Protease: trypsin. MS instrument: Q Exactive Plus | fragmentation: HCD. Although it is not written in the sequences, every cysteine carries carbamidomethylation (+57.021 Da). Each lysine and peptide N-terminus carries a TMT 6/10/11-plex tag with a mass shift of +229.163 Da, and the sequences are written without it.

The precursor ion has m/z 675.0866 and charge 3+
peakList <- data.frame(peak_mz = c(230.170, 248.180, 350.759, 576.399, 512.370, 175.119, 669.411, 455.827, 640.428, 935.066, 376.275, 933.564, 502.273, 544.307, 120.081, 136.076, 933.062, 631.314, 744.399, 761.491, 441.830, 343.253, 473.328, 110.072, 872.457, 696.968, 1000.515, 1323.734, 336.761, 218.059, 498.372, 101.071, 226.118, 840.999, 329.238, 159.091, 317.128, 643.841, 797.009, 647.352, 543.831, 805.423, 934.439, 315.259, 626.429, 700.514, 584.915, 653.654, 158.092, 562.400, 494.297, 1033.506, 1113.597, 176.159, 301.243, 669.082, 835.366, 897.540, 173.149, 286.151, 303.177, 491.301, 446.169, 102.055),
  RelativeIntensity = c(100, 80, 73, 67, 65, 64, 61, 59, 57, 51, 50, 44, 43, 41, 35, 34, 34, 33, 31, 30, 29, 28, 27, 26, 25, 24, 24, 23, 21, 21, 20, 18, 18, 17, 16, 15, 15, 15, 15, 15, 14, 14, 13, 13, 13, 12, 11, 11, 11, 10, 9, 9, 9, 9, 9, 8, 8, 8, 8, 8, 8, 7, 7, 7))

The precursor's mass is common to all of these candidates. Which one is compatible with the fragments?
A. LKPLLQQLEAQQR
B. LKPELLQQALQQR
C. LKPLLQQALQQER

A, i.e. LKPLLQQLEAQQR. For the b and y ions, the match counts are 20 for A, 8 for B and 14 for C.

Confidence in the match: 99%
Annotated peaks: Q immonium at 101.071 | E immonium at 102.055 | y1-17 at 158.092 | y1 at 175.119 | cleaved tag at 230.170 | y2-17 at 286.151 | y2 at 303.177 | a1 at 315.259 | b1 at 343.253 | b2^2+ at 350.759 | b4^2+ at 455.827 | y4 at 502.273 | b5^2+ at 512.370 | b6^2+ at 576.399 | y5 at 631.314 | b7^2+ at 640.428 | parent-18^3+ at 669.082 | parent-17^3+ at 669.411 | b8^2+ at 696.968 | b2 at 700.514 | y6 at 744.399 | b9^2+ at 761.491 | b10^2+ at 797.009 | y12^2+ at 840.999 | y7 at 872.457 | y8 at 1000.515 | y9 at 1113.597 | y11 at 1323.734